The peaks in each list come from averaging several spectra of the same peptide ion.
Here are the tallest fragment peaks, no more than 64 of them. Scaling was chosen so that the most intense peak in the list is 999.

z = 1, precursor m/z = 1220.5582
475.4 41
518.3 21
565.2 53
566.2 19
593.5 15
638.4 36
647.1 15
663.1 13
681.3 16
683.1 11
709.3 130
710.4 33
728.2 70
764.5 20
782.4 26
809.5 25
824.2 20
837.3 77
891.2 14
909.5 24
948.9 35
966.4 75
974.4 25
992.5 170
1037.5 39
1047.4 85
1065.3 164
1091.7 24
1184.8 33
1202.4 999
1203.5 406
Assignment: EVPADAYYGVH
Reliability: firm
Close rivals: -
Monoisotopic mass: 1219.5510 Da
Bond coverage: 4 of 10
Source protein: Aspartate ammonia-lyase (aspA, P0AC38)
Protein positions: 16-26
Species: Escherichia coli
Peak annotations: y5 = 638.4; y6 = 709.3; y6 13C = 710.4; y9 = 992.5; b10-H2O = 1047.4; b10 = 1065.3; precursor-H2O = 1202.4

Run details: The sample comes from Escherichia coli. The method of fragmentation was CID. Fragment tolerance: 0.5 m/z.